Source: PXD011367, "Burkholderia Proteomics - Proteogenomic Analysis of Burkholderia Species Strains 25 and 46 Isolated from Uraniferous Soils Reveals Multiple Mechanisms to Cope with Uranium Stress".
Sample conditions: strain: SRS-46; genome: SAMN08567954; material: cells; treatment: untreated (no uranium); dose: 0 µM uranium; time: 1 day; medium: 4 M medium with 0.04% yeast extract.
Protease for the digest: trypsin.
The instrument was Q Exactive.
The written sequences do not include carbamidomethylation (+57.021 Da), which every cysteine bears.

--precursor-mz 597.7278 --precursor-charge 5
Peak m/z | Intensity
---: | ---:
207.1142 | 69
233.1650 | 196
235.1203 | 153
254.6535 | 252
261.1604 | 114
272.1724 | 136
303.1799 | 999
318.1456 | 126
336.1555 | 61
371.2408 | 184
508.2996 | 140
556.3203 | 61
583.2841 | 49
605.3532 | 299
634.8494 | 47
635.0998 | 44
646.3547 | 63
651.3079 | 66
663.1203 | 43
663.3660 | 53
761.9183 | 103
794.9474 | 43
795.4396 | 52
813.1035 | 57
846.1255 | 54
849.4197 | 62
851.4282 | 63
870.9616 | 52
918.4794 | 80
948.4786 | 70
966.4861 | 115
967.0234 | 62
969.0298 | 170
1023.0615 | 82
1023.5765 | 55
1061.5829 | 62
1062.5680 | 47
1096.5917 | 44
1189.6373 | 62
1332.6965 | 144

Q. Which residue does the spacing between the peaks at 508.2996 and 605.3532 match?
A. Spacing 97.0536 -> proline (P), residue mass 97.0528.

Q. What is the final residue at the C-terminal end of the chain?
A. Residue: arginine (R).

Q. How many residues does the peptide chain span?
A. It contains 27 residues.

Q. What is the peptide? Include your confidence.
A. TSFLVDSLGKPVFAPHVQIVEDPHVPR
Assignment confidence: probable
Next best: TSFLVDSLGKPVFAPHIQVVEDPHVPR (unlikely)
The evidence is split between these peptides.

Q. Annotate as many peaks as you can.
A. {"272.1724": "y2", "371.2408": "y3", "508.2996": "y4", "254.6535": "y4++", "605.3532": "y5", "303.1799": "y5++", "849.4197": "y7", "948.4786": "y8", "1061.5829": "y9", "1189.6373": "y10", "761.9183": "y13++", "870.9616": "y15++", "969.0298": "y17++", "646.3547": "y17+++", "813.1035": "y22+++", "846.1255": "y23+++", "336.1555": "b3", "318.1456": "b3-H2O", "233.1650": "FL-CO internal", "235.1203": "PH internal", "261.1604": "FL internal"}

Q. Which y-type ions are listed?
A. y2, y3, y4, y5, y7, y8, y9, y10, y13, y15, y17, y22 and y23.

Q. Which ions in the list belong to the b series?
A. b3.

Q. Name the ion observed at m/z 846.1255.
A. For m/z 846.1255, the assignment is y23+++: the last 23 residues (VDSLGKPVFAPHVQIVEDPHVPR), charge 3+.